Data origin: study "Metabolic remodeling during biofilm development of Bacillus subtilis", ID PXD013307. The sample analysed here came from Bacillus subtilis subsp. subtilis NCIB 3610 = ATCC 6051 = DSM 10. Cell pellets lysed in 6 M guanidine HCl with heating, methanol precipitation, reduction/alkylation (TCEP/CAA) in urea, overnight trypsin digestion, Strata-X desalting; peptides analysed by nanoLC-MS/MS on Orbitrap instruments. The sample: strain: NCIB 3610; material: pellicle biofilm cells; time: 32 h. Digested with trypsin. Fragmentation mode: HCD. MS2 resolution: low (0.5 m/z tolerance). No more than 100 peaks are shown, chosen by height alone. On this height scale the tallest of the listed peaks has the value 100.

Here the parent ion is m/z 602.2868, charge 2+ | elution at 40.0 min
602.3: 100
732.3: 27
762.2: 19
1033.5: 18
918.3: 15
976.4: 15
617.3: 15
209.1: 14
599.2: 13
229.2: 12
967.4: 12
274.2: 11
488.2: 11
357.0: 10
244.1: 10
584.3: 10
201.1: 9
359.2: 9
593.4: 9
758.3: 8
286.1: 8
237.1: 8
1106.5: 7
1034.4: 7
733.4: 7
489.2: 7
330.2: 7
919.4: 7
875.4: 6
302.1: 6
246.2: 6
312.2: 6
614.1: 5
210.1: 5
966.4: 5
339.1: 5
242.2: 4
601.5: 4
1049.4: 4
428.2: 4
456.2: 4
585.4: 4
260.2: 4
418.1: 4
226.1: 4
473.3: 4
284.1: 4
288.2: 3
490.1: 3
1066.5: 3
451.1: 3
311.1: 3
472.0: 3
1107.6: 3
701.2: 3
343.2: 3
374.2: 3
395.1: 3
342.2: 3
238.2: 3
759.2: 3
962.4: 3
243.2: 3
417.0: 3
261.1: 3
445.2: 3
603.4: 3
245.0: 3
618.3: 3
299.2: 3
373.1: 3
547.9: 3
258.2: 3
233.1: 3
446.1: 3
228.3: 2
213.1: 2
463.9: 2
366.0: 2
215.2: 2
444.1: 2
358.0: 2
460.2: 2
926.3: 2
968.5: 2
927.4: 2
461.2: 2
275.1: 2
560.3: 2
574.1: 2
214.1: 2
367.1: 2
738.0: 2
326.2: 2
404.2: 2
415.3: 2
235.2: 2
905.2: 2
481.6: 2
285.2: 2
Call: GLDWDEEALR
Probability correct: 99%
Chemical formula: C52H78N14O19
Calculated mass: 1202.5568 Da
Precursor mass error: +1.9 ppm
Share of listed intensity explained: 23%
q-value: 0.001
Protein match: Gluconokinase (gntK, P12011)
Organism: Bacillus subtilis
Assigned peaks: y2 at 288.2, y3 at 359.2, y4 at 488.2, y5 at 617.3, y6 at 732.3, y7 at 918.3, y8 at 1033.5, b3 at 286.1, y3-NH3 at 342.2, a3 at 258.2, parent-H2O++ at 593.4, y5 M+1 at 618.3, y6 M+1 at 733.4, y7 M+1 at 919.4, y8 M+1 at 1034.4